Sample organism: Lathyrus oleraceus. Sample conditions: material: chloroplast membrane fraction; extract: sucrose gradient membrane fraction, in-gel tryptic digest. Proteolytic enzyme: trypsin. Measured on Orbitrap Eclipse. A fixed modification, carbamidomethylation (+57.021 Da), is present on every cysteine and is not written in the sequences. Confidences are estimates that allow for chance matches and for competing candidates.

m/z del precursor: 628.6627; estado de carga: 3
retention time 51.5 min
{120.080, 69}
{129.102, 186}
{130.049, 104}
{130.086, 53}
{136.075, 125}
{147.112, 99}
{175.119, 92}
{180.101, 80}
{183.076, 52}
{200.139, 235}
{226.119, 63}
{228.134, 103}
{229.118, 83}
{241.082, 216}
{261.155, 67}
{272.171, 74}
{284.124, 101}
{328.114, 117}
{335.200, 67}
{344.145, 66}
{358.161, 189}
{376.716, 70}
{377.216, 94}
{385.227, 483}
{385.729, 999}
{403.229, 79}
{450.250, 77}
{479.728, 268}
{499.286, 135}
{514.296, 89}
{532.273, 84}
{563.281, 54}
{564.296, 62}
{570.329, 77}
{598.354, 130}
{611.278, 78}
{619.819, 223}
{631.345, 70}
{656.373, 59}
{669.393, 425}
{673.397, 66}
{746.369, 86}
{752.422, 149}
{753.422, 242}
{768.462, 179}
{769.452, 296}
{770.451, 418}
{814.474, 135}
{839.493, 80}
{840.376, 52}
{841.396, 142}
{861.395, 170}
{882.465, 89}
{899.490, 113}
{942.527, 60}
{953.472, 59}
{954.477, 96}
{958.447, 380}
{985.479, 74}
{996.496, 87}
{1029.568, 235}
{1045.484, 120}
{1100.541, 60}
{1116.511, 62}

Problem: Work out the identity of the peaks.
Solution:
* 129.102 = y1-H2O
* 130.086 = y1-NH3
* 147.112 = y1
* 226.119 = b2-H2O
* 261.155 = y2
* 284.124 = b3-NH3
* 328.114 = PDD internal
* 335.200 = b7 2+
* 344.145 = DVE internal
* 403.229 = y4
* 479.728 = y9 2+
* 499.286 = b5
* 532.273 = y5
* 598.354 = b6
* 631.345 = y6
* 669.393 = b7
* 746.369 = y7
* 768.462 = b8
* 839.493 = b9
* 861.395 = y8
* 958.447 = y9
* 1045.484 = y10
* 1116.511 = y11

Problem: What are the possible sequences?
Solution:
1. DKGVVVAVASPDDVEAANK (confidence 99%)

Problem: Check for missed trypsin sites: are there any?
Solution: Total missed: 1 (after K2).

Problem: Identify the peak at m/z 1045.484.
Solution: You are looking at y10 at m/z 1045.484, which corresponds to the last 10 residues (SPDDVEAANK), charge 1+.

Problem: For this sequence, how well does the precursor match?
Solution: The computed m/z is 628.6618; the error is therefore +1.4 ppm.

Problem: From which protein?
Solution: Peptidase M16C associated domain-containing protein (KIW84_046508, A0A9D4XR61, Pisum sativum), residues 1035 to 1053.